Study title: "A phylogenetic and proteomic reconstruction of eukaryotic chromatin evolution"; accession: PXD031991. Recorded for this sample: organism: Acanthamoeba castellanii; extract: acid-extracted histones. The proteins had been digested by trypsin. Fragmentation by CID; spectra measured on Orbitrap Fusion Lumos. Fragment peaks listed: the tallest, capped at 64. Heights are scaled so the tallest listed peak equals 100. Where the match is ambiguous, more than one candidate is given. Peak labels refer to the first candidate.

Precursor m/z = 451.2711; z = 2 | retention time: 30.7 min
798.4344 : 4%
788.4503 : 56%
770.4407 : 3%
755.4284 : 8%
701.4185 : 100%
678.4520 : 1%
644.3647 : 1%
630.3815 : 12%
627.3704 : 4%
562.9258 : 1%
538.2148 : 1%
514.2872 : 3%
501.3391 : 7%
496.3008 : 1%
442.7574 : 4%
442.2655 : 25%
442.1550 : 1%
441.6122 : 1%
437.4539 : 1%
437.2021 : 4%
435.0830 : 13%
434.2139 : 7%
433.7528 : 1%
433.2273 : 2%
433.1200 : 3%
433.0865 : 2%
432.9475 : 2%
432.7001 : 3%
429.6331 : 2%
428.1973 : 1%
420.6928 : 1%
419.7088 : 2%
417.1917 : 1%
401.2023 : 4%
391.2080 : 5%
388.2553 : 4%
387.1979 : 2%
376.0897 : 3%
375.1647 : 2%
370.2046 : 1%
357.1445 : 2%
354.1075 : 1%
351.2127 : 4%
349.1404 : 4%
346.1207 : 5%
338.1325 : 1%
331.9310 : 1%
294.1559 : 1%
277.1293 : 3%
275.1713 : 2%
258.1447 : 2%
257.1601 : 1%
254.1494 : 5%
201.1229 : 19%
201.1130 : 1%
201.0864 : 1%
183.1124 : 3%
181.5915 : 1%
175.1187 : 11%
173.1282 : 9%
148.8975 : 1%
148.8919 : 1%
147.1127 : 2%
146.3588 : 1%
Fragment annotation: 147.1127 is y1; 275.1713 is y2; 388.2553 is y3; 501.3391 is y4; 630.3815 is y5; 701.4185 is y6; 351.2127 is y6²⁺; 788.4503 is y7; 201.1229 is b2; 401.2023 is b4; 514.2872 is b5; 627.3704 is b6; 755.4284 is b7; 257.1601 is y2-H2O; 258.1447 is y2-NH3; 770.4407 is y7-H2O; 183.1124 is b2-H2O; 254.1494 is b3-H2O; 173.1282 is a2; 442.2655 is parent-H2O²⁺; 442.7574 is parent-NH3²⁺; 201.0864 is int(AE)
Sequence: ISAELLQK
Assignment confidence: 99%
Modifications: none | Chemical formula: C40H72N10O13 | Mass error: -0.4 ppm | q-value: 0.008 | Neutral mass: 900.528 Da | Order not shown by the fragments: none